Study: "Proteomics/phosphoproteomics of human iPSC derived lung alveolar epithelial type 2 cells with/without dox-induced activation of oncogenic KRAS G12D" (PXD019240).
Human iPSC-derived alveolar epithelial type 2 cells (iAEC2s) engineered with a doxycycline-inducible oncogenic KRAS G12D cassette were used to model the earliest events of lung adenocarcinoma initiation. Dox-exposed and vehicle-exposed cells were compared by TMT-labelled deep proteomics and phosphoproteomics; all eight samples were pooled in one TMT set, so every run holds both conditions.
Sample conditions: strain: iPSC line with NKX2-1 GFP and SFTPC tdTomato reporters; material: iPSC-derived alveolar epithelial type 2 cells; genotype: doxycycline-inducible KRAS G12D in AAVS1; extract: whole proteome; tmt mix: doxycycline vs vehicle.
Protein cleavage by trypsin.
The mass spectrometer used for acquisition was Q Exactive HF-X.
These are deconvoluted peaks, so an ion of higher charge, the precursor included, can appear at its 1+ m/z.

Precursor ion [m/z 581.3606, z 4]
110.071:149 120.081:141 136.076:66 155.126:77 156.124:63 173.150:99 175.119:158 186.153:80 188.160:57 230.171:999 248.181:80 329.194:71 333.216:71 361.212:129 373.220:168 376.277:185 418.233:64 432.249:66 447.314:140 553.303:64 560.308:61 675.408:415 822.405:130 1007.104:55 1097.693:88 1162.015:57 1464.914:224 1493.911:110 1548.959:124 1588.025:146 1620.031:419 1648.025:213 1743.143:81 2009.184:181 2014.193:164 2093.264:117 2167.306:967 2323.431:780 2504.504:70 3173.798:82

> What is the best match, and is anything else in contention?
[TMT6plex]-MGYPVK[TMT6plex]K[TMT6plex]GVPMAK[TMT6plex]
Assignment confidence: 99%

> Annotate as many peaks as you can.
136.076	Y immonium
230.171	intact tag
333.216	a_1
361.212	b_1
376.277	y_1
418.233	b_2
447.314	y_2
553.303	a_3
675.408	y_4
1548.959	b_8
1620.031	a_9
1648.025	b_9

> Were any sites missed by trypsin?
The chain stayed uncut after K6 and K7, which makes 2.

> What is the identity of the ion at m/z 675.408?
At m/z 675.408 the ion is y_4, which denotes the last 4 residues (PMAK), charge 1+.

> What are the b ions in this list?
b1, b2, b8 and b9.